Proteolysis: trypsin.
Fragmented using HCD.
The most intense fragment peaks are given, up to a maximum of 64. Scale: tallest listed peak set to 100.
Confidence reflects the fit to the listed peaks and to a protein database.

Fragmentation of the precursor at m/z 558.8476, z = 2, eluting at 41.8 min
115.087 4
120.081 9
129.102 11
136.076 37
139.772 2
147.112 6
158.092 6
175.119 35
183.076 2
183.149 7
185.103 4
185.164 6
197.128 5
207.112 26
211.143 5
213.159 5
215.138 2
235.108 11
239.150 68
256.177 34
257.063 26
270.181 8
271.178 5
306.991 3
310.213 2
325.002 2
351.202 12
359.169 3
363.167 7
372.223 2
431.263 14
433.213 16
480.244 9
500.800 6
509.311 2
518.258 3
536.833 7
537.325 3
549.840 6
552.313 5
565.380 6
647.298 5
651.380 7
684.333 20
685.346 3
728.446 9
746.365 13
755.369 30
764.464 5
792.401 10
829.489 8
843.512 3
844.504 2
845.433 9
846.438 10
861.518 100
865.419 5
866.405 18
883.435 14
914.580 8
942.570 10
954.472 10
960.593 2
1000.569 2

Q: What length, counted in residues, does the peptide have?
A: Its length is 9 residues.

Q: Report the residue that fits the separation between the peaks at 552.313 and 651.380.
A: gap=99.067; residue=valine (V); residue mass=99.068

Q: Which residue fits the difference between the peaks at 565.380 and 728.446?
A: Gap 163.066: tyrosine (Y), residue mass 163.063.

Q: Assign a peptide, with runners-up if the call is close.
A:
1. VRPLVYTLR (99%)

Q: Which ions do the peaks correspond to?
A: 175.12 = y1 | 552.31 = y4 | 651.38 = y5 | 764.46 = y6 | 861.52 = y7 | 431.26 = y7++ | 509.31 = y8++ | 256.18 = b2 | 565.38 = b5 | 728.45 = b6 | 829.49 = b7 | 942.57 = b8 | 158.09 = y1-NH3 | 271.18 = y2-NH3 | 372.22 = y3-NH3 | 843.51 = y7-H2O | 500.80 = y8-NH3++ | 239.15 = b2-NH3 | 914.58 = a8 | 549.84 = parent-H2O++ | 183.15 = internal-PL-CO | 185.16 = internal-LV-CO | 197.13 = internal-TL-H2O | 211.14 = internal-PL | 213.16 = internal-LV | 215.14 = internal-TL | 310.21 = internal-PLV | 136.08 = immonium Y

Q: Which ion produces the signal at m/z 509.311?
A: The annotation at m/z 509.311 is y8++, which stands for the last 8 residues (RPLVYTLR), charge 2+.

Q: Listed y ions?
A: y1, y4, y5, y6, y7 and y8.